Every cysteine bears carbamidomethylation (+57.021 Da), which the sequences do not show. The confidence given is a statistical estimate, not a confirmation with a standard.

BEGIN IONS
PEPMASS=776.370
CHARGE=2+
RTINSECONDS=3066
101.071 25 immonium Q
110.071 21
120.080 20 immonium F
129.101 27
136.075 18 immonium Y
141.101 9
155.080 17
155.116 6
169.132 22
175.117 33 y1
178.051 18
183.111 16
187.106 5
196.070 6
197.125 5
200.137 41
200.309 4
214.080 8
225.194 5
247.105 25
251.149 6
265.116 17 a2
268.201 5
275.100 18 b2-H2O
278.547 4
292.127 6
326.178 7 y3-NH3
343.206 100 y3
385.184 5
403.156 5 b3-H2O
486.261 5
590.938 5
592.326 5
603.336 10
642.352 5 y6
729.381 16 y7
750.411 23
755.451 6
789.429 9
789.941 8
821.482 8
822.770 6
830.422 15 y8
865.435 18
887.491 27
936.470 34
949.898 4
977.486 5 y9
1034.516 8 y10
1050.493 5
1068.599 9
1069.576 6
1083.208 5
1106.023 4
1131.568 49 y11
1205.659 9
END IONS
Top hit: EYQPGFTSALDPAR 99%
Theoretical neutral mass: 1550.7365 Da
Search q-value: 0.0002
Source protein: Glycosyl transferase (SCO2589, Q9RDJ7)
Location: 551-564
Neutral mass: 1550.725 Da
Residues the ladder does not order: E1-Q3, A9-D11, P12-A13

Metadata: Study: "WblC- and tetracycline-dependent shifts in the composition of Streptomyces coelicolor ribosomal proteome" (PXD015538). The specimen is from Streptomyces coelicolor A3(2). The sample: strain: A3(2); material: 70S ribosome fraction; genotype: wild type; treatment: untreated. Protein digestion was performed with trypsin. The fragmentation method was HCD, and the measurements were made on Q Exactive.